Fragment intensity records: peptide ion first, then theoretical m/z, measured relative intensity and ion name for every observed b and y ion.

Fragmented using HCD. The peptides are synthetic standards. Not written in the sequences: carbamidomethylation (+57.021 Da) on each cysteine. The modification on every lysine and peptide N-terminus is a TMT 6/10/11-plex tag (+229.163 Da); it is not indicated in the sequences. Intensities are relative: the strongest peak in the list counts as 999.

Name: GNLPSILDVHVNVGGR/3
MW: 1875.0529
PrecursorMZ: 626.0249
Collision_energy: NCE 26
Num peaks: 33
175.119 50 y1
232.140 20 y2
289.162 120 y3
369.704 729 y7²⁺
388.230 70 y4
401.235 40 b2
419.238 999 y8²⁺
476.752 200 y9²⁺
502.273 559 y5
514.319 350 b3
533.294 240 y10²⁺
589.836 60 y11²⁺
601.342 799 y6
633.352 10 y12²⁺
638.367 759 b10²⁺
681.878 80 y13²⁺
687.901 380 b11²⁺
698.403 390 b5
738.401 779 y7
744.922 110 b12²⁺
794.456 120 b13²⁺
795.442 30 y15²⁺
811.488 450 b6
822.967 50 b14²⁺
837.469 170 y8
851.478 40 b15²⁺
924.572 90 b7
952.496 430 y9
1039.599 709 b8
1065.580 180 y10
1138.667 360 b9
1178.664 10 y11
1265.696 20 y12

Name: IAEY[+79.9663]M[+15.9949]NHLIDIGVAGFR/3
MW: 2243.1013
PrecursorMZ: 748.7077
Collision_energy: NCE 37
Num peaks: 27
175.119 230 y1
322.187 20 y2
343.254 260 b1
379.209 80 y3
414.291 140 b2
450.246 130 y4
543.334 270 b3
549.314 80 y5
592.754 460 b7²⁺
599.341 60 y11²⁺
606.336 480 y6
649.296 140 b8²⁺
656.362 20 y12²⁺
705.838 50 b9²⁺
719.420 849 y7
763.352 130 b10²⁺
786.364 160 b4
819.894 30 b11²⁺
834.447 719 y8
848.404 30 b12²⁺
933.399 70 b5
947.531 999 y9
951.434 20 y16²⁺
1047.442 180 b6
1060.615 470 y10
1197.674 40 y11
1311.717 30 y12

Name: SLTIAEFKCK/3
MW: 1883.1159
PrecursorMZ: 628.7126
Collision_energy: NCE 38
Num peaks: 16
317.202 888 b1
376.276 555 y1
430.286 555 b2
447.286 222 y3²⁺
520.820 999 y4²⁺
531.334 777 b3
536.306 666 y2
585.341 333 y5²⁺
620.860 555 y6²⁺
644.418 444 b4
674.916 333 b8²⁺
677.402 333 y7²⁺
715.455 333 b5
727.926 444 y8²⁺
784.468 222 y9²⁺
844.498 333 b6

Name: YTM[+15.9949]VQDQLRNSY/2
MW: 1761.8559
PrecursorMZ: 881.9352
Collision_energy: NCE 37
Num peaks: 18
182.081 30 y1
269.113 40 y2
383.156 20 y3
393.234 370 b1
494.281 280 b2
539.257 80 y4
635.298 10 y10²⁺
641.317 150 b3
652.341 80 y5
740.385 100 b4
780.400 999 y6
868.444 30 b5
895.427 110 y7
983.471 70 b6
1023.485 120 y8
1111.529 40 b7
1122.554 170 y9
1224.613 20 b8

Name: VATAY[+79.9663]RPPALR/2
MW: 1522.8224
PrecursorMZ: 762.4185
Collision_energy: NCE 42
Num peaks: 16
175.119 789 y1
288.203 130 y2
329.239 999 b1
359.240 60 y3
400.276 599 b2
456.293 100 y4
501.323 390 b3
553.346 769 y5
572.361 300 b4
598.303 60 y10²⁺
618.821 90 b9²⁺
675.363 110 b10²⁺
815.390 110 b5
971.491 80 b6
1195.598 160 y10
1349.718 150 b10

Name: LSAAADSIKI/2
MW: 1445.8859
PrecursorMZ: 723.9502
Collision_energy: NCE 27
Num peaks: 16
343.254 569 b1
430.286 220 b2
489.360 250 y2
501.323 220 b3
572.361 240 b4
602.444 60 y3
643.398 160 b5
658.403 989 b9²⁺
689.476 979 y4
758.425 999 b6
804.503 150 y5
845.457 90 b7
875.540 150 y6
946.577 200 y7
958.541 110 b8
1104.646 350 y9

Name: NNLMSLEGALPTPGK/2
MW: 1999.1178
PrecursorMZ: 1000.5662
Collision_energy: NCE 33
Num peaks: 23
344.213 110 b1
376.276 200 y1
433.297 30 y2
458.256 180 b2
530.350 999 y3
571.340 270 b3
631.398 60 y4
702.381 230 b4
728.450 829 y5
789.413 170 b5
841.534 160 y6
902.497 130 b6
912.572 40 y7
969.593 160 y8
1031.539 160 b7
1088.561 100 b8
1098.636 80 y9
1159.598 250 b9
1211.720 20 y10
1272.682 200 b10
1298.752 40 y11
1429.792 20 y12
1470.782 30 b12

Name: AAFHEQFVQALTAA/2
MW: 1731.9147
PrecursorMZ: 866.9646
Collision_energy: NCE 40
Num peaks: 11
161.092 79 y2
301.207 131 b1
372.244 421 b2
519.313 999 b3
530.774 842 b7²⁺
580.309 158 b8²⁺
644.338 53 b9²⁺
656.372 421 b4
785.414 395 b5
913.473 158 b6
1060.541 53 b7

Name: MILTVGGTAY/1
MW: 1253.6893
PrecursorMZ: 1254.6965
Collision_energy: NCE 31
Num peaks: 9
361.211 400 b1
474.295 659 b2
587.379 719 b3
688.427 999 b4
787.495 460 b5
844.516 320 b6
901.538 250 b7
1002.586 300 b8
1073.623 150 b9